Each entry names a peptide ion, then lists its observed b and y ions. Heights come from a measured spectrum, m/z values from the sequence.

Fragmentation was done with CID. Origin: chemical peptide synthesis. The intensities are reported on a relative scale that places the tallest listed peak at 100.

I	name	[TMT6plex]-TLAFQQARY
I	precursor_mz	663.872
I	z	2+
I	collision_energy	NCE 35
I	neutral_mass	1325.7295
| Peak m/z | RA | assignment |
| :--- | :--- | :--- |
| 331.218 | 26 | b1 |
| 338.182 | 4 | y2 |
| 409.219 | 5 | y3 |
| 444.302 | 26 | b2 |
| 515.339 | 67 | b3 |
| 537.278 | 8 | y4 |
| 573.335 | 100 | b8²⁺ |
| 790.466 | 25 | b5 |
| 812.405 | 23 | y6 |
| 883.442 | 35 | y7 |
| 918.525 | 19 | b6 |
| 989.562 | 16 | b7 |
| 996.526 | 32 | y8 |

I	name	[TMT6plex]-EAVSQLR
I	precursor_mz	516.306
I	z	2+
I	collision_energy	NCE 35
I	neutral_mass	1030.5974
| Peak m/z | RA | assignment |
| :--- | :--- | :--- |
| 175.119 | 39 | y1 |
| 288.203 | 12 | y2 |
| 301.685 | 3 | y5²⁺ |
| 359.213 | 45 | b1 |
| 416.262 | 10 | y3 |
| 430.250 | 47 | b2 |
| 503.294 | 24 | y4 |
| 529.318 | 64 | b3 |
| 602.362 | 21 | y5 |
| 616.350 | 29 | b4 |
| 673.399 | 79 | y6 |
| 744.409 | 100 | b5 |
| 857.493 | 65 | b6 |

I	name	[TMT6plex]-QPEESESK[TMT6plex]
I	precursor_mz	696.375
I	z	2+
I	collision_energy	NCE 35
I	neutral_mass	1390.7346
| Peak m/z | RA | assignment |
| :--- | :--- | :--- |
| 358.229 | 34 | b1 |
| 376.276 | 3 | y1 |
| 455.282 | 1 | b2 |
| 463.308 | 15 | y2 |
| 517.764 | 3 | y7²⁺ |
| 584.324 | 4 | b3 |
| 592.350 | 4 | y3 |
| 679.382 | 11 | y4 |
| 713.367 | 9 | b4 |
| 800.399 | 2 | b5 |
| 808.425 | 5 | y5 |
| 929.441 | 6 | b6 |
| 937.468 | 2 | y6 |
| 1016.473 | 9 | b7 |
| 1034.520 | 100 | y7 |

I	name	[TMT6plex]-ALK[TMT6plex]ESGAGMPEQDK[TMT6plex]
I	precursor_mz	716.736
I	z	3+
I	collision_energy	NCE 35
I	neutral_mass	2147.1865
| Peak m/z | RA | assignment |
| :--- | :--- | :--- |
| 301.207 | 4 | b1 |
| 376.276 | 36 | y1 |
| 386.278 | 4 | b3²⁺ |
| 414.291 | 4 | b2 |
| 423.232 | 20 | y5²⁺ |
| 450.800 | 11 | b4²⁺ |
| 488.752 | 3 | y6²⁺ |
| 491.303 | 8 | y2 |
| 494.316 | 7 | b5²⁺ |
| 517.263 | 1 | y7²⁺ |
| 522.826 | 10 | b6²⁺ |
| 558.345 | 19 | b7²⁺ |
| 586.856 | 89 | b8²⁺ |
| 619.361 | 21 | y3 |
| 652.376 | 100 | b9²⁺ |
| 689.330 | 4 | y11²⁺ |
| 700.902 | 7 | b10²⁺ |
| 748.404 | 7 | y4 |
| 765.424 | 23 | b11²⁺ |
| 829.453 | 8 | b12²⁺ |
| 845.457 | 86 | y5 |
| 867.958 | 7 | y12²⁺ |
| 886.966 | 69 | b13²⁺ |
| 900.592 | 2 | b4 |
| 924.500 | 9 | y13²⁺ |
| 976.497 | 3 | y6 |
| 987.624 | 12 | b5 |
| 1033.519 | 10 | y7 |
| 1044.645 | 1 | b6 |
| 1104.556 | 2 | y8 |
| 1115.682 | 4 | b7 |
| 1161.577 | 3 | y9 |
| 1172.704 | 4 | b8 |
| 1248.609 | 6 | y10 |
| 1303.744 | 16 | b9 |
| 1377.652 | 1 | y11 |

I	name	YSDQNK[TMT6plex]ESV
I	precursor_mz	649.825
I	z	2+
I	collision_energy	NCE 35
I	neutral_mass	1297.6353
| Peak m/z | RA | assignment |
| :--- | :--- | :--- |
| 205.118 | 3 | y2 |
| 251.103 | 7 | b2 |
| 334.161 | 7 | y3 |
| 366.130 | 8 | b3 |
| 467.264 | 2 | y6²⁺ |
| 483.248 | 26 | b6²⁺ |
| 494.188 | 17 | b4 |
| 524.777 | 45 | y7²⁺ |
| 547.769 | 95 | b7²⁺ |
| 568.293 | 29 | y8²⁺ |
| 591.285 | 100 | b8²⁺ |
| 608.231 | 17 | b5 |
| 691.419 | 27 | y4 |
| 805.462 | 36 | y5 |
| 933.520 | 7 | y6 |
| 965.489 | 43 | b6 |
| 1048.547 | 9 | y7 |
| 1094.532 | 8 | b7 |

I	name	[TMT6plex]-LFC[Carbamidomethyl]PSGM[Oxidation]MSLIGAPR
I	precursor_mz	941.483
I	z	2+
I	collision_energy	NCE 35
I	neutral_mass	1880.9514
| Peak m/z | RA | assignment |
| :--- | :--- | :--- |
| 343.254 | 33 | b1 |
| 490.323 | 67 | b2 |
| 650.353 | 100 | b3 |
| 1169.536 | 67 | b8 |
| 1232.613 | 67 | y12 |
| 1539.757 | 33 | b12 |

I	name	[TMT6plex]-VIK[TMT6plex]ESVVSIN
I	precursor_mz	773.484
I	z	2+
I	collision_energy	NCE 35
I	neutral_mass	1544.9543
| Peak m/z | RA | assignment |
| :--- | :--- | :--- |
| 329.239 | 5 | b1 |
| 442.323 | 4 | b2 |
| 508.331 | 11 | b5²⁺ |
| 557.865 | 29 | b6²⁺ |
| 607.400 | 100 | b7²⁺ |
| 650.916 | 54 | b8²⁺ |
| 707.458 | 51 | b9²⁺ |
| 799.581 | 2 | b3 |
| 928.623 | 2 | b4 |
| 1015.655 | 2 | b5 |
| 1104.646 | 2 | y8 |
| 1114.724 | 6 | b6 |
| 1213.792 | 6 | b7 |
| 1217.730 | 4 | y9 |
| 1300.824 | 2 | b8 |

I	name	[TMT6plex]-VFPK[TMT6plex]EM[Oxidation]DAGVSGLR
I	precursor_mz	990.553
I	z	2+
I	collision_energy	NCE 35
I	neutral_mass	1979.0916
| Peak m/z | RA | assignment |
| :--- | :--- | :--- |
| 476.307 | 10 | b2 |
| 659.383 | 100 | y7 |
| 752.903 | 10 | y12²⁺ |
| 826.437 | 20 | y13²⁺ |
| 1059.660 | 10 | b5 |
| 1321.723 | 50 | b7 |
| 1504.799 | 20 | y12 |
| 1651.868 | 20 | y13 |

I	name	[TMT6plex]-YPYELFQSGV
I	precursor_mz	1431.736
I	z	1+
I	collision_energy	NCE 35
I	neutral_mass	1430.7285
| Peak m/z | RA | assignment |
| :--- | :--- | :--- |
| 490.286 | 2 | b2 |
| 537.267 | 2 | y5 |
| 650.351 | 9 | y6 |
| 653.350 | 12 | b3 |
| 779.393 | 1 | y7 |
| 782.392 | 72 | b4 |
| 895.476 | 65 | b5 |
| 1039.510 | 43 | y9 |
| 1042.545 | 72 | b6 |
| 1170.603 | 100 | b7 |
| 1257.635 | 56 | b8 |
| 1314.657 | 27 | b9 |

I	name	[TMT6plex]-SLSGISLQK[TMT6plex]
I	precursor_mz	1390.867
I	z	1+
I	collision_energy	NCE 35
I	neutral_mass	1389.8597
| Peak m/z | RA | assignment |
| :--- | :--- | :--- |
| 430.286 | 6 | b2 |
| 504.334 | 23 | y2 |
| 517.318 | 12 | b3 |
| 574.340 | 29 | b4 |
| 617.418 | 20 | y3 |
| 687.424 | 50 | b5 |
| 704.450 | 63 | y4 |
| 774.456 | 50 | b6 |
| 817.534 | 10 | y5 |
| 874.556 | 34 | y6 |
| 887.540 | 34 | b7 |
| 961.588 | 52 | y7 |
| 1015.599 | 100 | b8 |
| 1074.672 | 44 | y8 |

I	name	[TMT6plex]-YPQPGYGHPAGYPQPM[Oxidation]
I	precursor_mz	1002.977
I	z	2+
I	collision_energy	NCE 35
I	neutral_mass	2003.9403
| Peak m/z | RA | assignment |
| :--- | :--- | :--- |
| 393.234 | 11 | b1 |
| 488.217 | 17 | y4 |
| 565.285 | 4 | b8²⁺ |
| 613.811 | 8 | b9²⁺ |
| 618.345 | 14 | b3 |
| 649.330 | 4 | b10²⁺ |
| 651.281 | 4 | y5 |
| 677.841 | 8 | b11²⁺ |
| 694.309 | 1 | y13²⁺ |
| 708.302 | 2 | y6 |
| 715.398 | 1 | b4 |
| 758.338 | 2 | y14²⁺ |
| 759.372 | 34 | b12²⁺ |
| 772.419 | 2 | b5 |
| 779.339 | 1 | y7 |
| 806.864 | 4 | y15²⁺ |
| 807.899 | 5 | b13²⁺ |
| 871.928 | 100 | b14²⁺ |
| 876.392 | 37 | y8 |
| 920.454 | 3 | b15²⁺ |
| 935.482 | 13 | b6 |
| 992.504 | 4 | b7 |
| 1070.472 | 3 | y10 |
| 1129.563 | 69 | b8 |
| 1226.616 | 1 | b9 |
| 1290.557 | 1 | y12 |
| 1297.653 | 15 | b10 |
| 1354.674 | 9 | b11 |
| 1387.610 | 12 | y13 |
| 1517.737 | 78 | b12 |
| 1612.721 | 18 | y15 |
| 1614.790 | 1 | b13 |
| 1742.849 | 11 | b14 |

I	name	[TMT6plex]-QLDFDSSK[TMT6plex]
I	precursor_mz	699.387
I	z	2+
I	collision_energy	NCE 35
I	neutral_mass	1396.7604
| Peak m/z | RA | assignment |
| :--- | :--- | :--- |
| 358.229 | 3 | b1 |
| 376.276 | 30 | y1 |
| 463.308 | 33 | y2 |
| 464.235 | 7 | y6²⁺ |
| 471.313 | 3 | b2 |
| 550.340 | 50 | y3 |
| 586.340 | 17 | b3 |
| 665.367 | 13 | y4 |
| 812.435 | 100 | y5 |
| 848.435 | 40 | b5 |
| 927.462 | 27 | y6 |
| 935.467 | 17 | b6 |
| 1022.499 | 17 | b7 |
| 1040.546 | 50 | y7 |

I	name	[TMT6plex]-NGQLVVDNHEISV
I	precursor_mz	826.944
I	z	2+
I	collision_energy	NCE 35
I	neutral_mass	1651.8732
| Peak m/z | RA | assignment |
| :--- | :--- | :--- |
| 344.213 | 1 | b1 |
| 529.293 | 3 | b3 |
| 584.304 | 2 | y5 |
| 603.825 | 24 | b9²⁺ |
| 642.377 | 5 | b4 |
| 655.341 | 3 | y12²⁺ |
| 668.346 | 83 | b10²⁺ |
| 698.347 | 6 | y6 |
| 724.888 | 100 | b11²⁺ |
| 741.446 | 15 | b5 |
| 768.404 | 57 | b12²⁺ |
| 840.514 | 11 | b6 |
| 912.442 | 4 | y8 |
| 955.541 | 20 | b7 |
| 1011.511 | 2 | y9 |
| 1069.584 | 11 | b8 |
| 1206.643 | 3 | b9 |